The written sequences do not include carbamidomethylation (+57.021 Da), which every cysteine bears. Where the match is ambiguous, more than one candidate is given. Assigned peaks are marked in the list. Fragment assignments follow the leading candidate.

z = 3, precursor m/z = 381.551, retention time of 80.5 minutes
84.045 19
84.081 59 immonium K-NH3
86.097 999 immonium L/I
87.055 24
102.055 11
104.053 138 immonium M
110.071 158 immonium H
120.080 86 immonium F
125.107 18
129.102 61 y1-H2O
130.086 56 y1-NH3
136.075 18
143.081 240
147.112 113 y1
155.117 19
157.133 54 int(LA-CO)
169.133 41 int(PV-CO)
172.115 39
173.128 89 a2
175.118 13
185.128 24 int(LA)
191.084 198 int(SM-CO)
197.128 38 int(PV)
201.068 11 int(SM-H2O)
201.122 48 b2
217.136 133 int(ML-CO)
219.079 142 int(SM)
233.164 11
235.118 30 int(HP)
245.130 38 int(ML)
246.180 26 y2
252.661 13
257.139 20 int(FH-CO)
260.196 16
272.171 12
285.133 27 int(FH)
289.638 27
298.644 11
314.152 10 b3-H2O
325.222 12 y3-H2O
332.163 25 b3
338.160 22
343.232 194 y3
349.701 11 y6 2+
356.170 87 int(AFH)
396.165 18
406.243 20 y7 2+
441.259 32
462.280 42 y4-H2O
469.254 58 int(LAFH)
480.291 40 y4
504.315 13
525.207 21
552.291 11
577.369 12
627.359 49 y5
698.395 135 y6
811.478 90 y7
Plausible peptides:
- LSMLAFHPVK	95%
PTMs: none | Elemental formula: C54H87N13O12S | Monoisotopic mass: 1141.6318 Da | Intensity explained: 84% | Order not fixed by the main ion series: L1-S2

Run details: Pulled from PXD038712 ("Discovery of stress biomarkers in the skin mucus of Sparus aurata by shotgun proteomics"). Taxonomy: Sparus aurata. Sample details: material: skin mucus; treatment: hypoxia. The sample was digested using trypsin. Instrument | Q Exactive.